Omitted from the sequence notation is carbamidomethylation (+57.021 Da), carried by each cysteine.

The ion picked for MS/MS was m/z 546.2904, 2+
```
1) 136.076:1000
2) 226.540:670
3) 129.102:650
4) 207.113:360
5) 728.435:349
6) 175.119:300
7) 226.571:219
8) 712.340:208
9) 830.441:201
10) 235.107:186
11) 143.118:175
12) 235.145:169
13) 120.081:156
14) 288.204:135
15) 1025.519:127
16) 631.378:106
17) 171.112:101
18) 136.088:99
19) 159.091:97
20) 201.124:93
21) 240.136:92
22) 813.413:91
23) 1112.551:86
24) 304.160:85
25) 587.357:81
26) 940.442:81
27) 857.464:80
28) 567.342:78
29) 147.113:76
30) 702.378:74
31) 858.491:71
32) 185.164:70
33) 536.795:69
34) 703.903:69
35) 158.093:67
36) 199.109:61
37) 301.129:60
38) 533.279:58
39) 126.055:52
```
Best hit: AYEPTIEIR - confident, 99%
Modifications: none
Molecular formula: C49H78N12O16
Monoisotopic mass: 1090.5659 Da
Intensity explained: 38%
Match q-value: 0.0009
Neutral mass: 1090.566 Da
Order not shown by the fragments: A1-Y2, T5-E7
Peak assignments: 175.119 is y1 +R, 288.204 is y2 +I, 631.378 is y5 +TIE, 728.435 is y6 +P, 857.464 is y7 +E, 235.107 is b2 +AY, 158.093 is y1-NH3, 207.113 is a2, 136.076 is imm. Y

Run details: Sample from Fomitopsis pinicola. Protease for the digest: trypsin. For these measurements the instrument was Orbitrap Exploris 480.